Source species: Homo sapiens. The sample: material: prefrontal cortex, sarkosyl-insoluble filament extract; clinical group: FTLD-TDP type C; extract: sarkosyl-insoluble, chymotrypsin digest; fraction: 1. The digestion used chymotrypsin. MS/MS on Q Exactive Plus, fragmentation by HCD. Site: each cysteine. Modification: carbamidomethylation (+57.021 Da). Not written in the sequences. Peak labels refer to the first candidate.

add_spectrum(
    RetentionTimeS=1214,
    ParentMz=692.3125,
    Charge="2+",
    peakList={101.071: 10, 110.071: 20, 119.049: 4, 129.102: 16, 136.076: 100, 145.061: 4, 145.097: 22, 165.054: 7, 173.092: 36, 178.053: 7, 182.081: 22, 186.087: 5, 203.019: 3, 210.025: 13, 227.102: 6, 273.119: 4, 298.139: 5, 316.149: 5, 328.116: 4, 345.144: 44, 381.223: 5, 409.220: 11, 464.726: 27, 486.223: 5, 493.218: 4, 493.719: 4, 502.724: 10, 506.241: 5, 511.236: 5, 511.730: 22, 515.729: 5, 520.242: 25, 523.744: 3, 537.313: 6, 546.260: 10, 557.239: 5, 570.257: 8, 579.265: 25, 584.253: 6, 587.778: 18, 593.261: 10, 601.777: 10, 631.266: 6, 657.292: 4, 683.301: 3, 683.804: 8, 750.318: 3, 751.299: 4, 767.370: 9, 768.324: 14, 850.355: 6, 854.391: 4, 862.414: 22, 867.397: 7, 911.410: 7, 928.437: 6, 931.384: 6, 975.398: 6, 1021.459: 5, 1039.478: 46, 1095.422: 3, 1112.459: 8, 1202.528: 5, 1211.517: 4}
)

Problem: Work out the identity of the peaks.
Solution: 101.07 imm(Q); 110.07 imm(H); 136.08 imm(Y); 145.06 int(SG); 145.10 a2; 173.09 b2; 182.08 y1; 186.09 int(GQ); 273.12 int(SGQ); 345.14 y2; 381.22 a4; 409.22 b4; 511.24 b10-18^2+; 511.73 b10-17^2+; 520.24 b10^2+; 537.31 b5; 593.26 b11-17^2+; 601.78 b11^2+; 683.30 p-18^2+; 683.80 p-17^2+; 767.37 b7; 854.39 b8; 911.41 b9; 975.40 y8; 1021.46 b10-18; 1039.48 b10; 1095.42 y9-17; 1112.46 y9; 1202.53 b11; 1211.52 y10

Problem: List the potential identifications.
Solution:
  TAVHKDDSGQYY | 99%

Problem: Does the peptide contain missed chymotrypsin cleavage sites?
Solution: Cleavage was missed after Y11, for a total of 1.

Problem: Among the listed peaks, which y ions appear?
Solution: y1, y2, y8, y9 and y10.

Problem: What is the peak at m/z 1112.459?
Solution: mz=1112.459; ion=y9; description=the last 9 residues (HKDDSGQYY), charge 1+